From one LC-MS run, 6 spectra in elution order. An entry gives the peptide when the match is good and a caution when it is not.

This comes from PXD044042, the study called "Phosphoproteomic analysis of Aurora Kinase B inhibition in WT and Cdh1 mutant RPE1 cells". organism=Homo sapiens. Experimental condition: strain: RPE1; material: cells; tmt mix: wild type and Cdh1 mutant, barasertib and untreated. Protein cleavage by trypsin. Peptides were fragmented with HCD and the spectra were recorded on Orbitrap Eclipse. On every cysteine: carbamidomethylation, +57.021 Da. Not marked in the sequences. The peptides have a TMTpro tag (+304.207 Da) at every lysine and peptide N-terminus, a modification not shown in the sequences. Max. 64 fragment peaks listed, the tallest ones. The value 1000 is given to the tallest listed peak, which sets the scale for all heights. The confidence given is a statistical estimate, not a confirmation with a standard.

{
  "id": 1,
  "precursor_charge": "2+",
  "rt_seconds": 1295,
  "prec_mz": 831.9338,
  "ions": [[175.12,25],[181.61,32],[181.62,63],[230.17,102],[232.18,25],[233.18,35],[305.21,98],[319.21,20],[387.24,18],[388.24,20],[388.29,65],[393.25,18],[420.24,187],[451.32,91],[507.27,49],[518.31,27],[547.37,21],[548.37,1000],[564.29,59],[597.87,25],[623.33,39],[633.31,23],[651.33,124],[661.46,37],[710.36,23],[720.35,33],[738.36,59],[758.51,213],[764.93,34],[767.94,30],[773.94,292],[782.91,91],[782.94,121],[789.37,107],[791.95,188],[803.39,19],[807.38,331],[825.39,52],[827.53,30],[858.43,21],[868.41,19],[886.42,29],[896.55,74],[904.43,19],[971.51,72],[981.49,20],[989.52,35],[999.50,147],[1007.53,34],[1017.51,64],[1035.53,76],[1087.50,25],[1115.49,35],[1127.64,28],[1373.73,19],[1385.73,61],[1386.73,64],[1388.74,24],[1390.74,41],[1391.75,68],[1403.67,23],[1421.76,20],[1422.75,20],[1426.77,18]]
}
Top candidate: DSGSSS(ph)PLPK
Chance of being right: 99%
Other possibilities: none in contention
Assigned peaks:
451.32	y1
548.37	y2
661.46	y3
758.51	y4
420.24	b1
507.27	b2
564.29	b3
651.33	b4
738.36	b5
1115.49	b8
827.53	y5-98
633.31	b4-18
720.35	b5-18
807.38	b6-98
904.43	b7-98
1017.51	b8-98
623.33	a4
710.36	a5
1087.50	a8
782.94	p-98^2+
305.21	cleaved tag

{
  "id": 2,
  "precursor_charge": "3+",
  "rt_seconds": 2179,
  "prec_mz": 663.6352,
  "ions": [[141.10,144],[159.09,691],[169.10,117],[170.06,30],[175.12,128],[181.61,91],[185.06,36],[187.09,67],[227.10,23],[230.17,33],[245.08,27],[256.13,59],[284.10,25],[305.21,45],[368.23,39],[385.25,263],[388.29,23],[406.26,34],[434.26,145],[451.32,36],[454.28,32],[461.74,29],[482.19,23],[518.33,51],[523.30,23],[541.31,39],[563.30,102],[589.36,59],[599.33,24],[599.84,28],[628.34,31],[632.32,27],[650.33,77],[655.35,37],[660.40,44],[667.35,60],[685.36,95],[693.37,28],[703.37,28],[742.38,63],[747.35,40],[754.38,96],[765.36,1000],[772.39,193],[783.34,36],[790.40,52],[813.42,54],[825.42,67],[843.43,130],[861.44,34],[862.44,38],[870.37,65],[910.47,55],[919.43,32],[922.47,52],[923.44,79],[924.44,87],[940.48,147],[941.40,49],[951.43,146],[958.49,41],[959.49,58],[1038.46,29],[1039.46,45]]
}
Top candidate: EESDWPASGSSS(ph)PLR
Chance of being right: 90%
Other possibilities: EESDWPASGSS(ph)SPLR - 5%
Too few site-determining ions to place the modification firmly.
Assigned peaks, taking the likeliest candidate:
175.12	y1
385.25	y3
783.34	y7
870.37	y8
941.40	y9
1038.46	y10
434.26	b1
563.30	b2
650.33	b3
765.36	b4
951.43	b5
368.23	y3-17
454.28	y4-98
541.31	y5-98
628.34	y6-98
685.36	y7-98
772.39	y8-98
843.43	y9-98
940.48	y10-98
632.32	b3-18
747.35	b4-18
406.26	a1
923.44	a5
141.10	int. PA-28
169.10	int. PA
256.13	int. PAS
159.09	imm W
305.21	cleaved tag
924.44	a5 M+1

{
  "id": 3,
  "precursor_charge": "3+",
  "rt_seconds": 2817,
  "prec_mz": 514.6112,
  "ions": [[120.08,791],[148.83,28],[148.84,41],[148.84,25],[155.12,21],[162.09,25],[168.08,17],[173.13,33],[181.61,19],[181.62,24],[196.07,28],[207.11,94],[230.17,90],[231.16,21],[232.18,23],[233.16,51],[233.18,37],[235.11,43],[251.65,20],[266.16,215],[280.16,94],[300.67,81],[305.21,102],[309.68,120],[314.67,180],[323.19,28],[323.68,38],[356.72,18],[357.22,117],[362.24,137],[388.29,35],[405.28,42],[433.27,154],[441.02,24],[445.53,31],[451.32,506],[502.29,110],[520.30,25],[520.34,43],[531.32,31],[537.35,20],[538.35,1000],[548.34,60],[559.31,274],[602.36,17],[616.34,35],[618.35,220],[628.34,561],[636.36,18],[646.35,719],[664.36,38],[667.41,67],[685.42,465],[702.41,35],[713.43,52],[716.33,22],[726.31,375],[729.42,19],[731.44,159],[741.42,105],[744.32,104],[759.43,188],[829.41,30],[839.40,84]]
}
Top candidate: GAS(ph)GSIFSK
Chance of being right: 99%
Other possibilities: none in contention
Assigned peaks:
451.32	y1
538.35	y2
685.42	y3
362.24	b1
433.27	b2
744.32	b5
520.34	y2-18
667.41	y3-18
502.29	b3-98
559.31	b4-98
646.35	b5-98
726.31	b5-18
759.43	b6-98
839.40	b6-18
405.28	a2
716.33	a5
207.11	int. FS-28
235.11	int. FS
120.08	imm F
305.21	cleaved tag

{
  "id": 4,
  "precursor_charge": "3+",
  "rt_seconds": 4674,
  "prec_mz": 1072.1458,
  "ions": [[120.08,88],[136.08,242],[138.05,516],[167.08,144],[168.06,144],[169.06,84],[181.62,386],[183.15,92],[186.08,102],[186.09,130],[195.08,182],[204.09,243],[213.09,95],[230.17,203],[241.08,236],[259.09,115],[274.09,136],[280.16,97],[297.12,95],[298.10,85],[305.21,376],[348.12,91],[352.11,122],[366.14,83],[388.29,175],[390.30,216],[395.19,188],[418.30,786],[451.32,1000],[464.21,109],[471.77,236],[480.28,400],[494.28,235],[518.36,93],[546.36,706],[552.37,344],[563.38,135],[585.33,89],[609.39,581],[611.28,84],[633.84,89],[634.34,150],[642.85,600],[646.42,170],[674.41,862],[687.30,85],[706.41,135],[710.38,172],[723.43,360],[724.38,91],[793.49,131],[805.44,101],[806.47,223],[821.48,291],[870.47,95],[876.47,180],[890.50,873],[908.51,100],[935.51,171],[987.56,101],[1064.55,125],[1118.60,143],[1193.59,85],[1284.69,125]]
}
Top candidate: LQQFS(ph)PLS(ph)DYEGQEEEM(ox)NGTK
Chance of being right: 70%
Other possibilities: LQQFS(ph)PLSDY(ph)EGQEEEM(ox)NGTK - 25%
Too few site-determining ions to place the modification firmly.
Assigned peaks, taking the likeliest candidate:
451.32	y1
552.37	y2
609.39	y3
723.43	y4
870.47	y5
418.30	b1
546.36	b2
674.41	b3
821.48	b4
706.41	y4-17
806.47	y5-64
935.51	y6-64
1064.55	y7-64
1193.59	y8-64
890.50	b5-98
987.56	b6-98
390.30	a1
518.36	a2
646.42	a3
793.49	a4
186.09	int. GQ
241.08	int. EE-18
259.09	int. EE
120.08	imm F
136.08	imm Y
305.21	cleaved tag

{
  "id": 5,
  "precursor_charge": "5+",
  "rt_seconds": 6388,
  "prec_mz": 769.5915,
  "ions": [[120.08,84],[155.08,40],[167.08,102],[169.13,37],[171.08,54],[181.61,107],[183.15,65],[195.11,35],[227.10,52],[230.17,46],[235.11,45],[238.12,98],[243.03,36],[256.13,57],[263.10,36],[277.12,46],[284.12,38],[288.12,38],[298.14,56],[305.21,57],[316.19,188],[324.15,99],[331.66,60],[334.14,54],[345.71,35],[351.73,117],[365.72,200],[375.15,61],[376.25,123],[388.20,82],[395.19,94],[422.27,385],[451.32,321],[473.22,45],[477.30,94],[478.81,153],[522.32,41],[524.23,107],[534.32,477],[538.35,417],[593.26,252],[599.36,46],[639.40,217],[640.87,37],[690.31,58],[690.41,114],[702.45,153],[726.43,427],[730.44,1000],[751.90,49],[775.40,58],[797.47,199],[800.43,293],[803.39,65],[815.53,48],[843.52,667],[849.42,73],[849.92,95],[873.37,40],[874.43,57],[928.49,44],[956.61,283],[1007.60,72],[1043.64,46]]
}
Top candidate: ATGPVLISTADFEGPMPSAPPEAES(ph)PLASTSK
Chance of being right: 90%
Other possibilities: none in contention
Assigned peaks:
451.32	y1
538.35	y2
639.40	y3
726.43	y4
797.47	y5
1007.60	y7
849.42	y13^2+
376.25	b1
477.30	b2
534.32	b3
730.44	b5
843.52	b6
956.61	b7
1043.64	b8
751.90	y12-98^2+
800.43	y13-98^2+
702.45	a5
815.53	a6
155.08	int. GP
195.11	int. PP
227.10	int. PE
235.11	int. DF-28
238.12	int. TGP-18
256.13	int. TGP
263.10	int. DF
277.12	int. FE
284.12	int. EGP
288.12	int. TAD
298.14	int. PEA
324.15	int. PPE
334.14	int. ADF
375.15	int. STAD
395.19	int. APPE
524.23	int. PPEAE
120.08	imm F
305.21	cleaved tag
849.92	y13^2+ M+1

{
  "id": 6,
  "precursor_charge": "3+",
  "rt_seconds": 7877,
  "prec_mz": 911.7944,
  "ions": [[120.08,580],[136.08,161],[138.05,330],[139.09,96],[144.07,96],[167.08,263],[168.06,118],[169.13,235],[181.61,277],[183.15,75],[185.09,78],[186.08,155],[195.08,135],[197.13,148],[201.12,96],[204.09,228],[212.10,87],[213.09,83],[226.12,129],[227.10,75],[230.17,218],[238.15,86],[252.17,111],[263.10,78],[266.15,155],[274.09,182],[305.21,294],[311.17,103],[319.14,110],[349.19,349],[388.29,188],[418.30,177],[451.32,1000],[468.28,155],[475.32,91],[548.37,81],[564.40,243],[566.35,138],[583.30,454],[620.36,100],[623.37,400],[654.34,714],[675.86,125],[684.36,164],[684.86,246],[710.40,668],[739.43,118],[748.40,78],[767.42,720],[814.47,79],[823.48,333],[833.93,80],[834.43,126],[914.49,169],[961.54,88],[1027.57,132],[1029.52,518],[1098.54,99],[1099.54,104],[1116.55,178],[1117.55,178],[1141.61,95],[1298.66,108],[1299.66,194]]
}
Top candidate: YDAIFDSLS(ph)PVNGFLSGDK
Chance of being right: 99%
Other possibilities: none in contention
Assigned peaks:
451.32	y1
566.35	y2
623.37	y3
710.40	y4
823.48	y5
1027.57	y7
1141.61	y8
468.28	b1
583.30	b2
654.34	b3
767.42	b4
914.49	b5
1029.52	b6
1116.55	b7
1098.54	b7-18
1298.66	b9-98
739.43	a4
169.13	int. PV-28
197.13	int. PV
201.12	int. SL
263.10	int. FD
311.17	int. PVN
319.14	int. NGF
120.08	imm F
136.08	imm Y
305.21	cleaved tag
1099.54	b7-18 M+1
1117.55	b7 M+1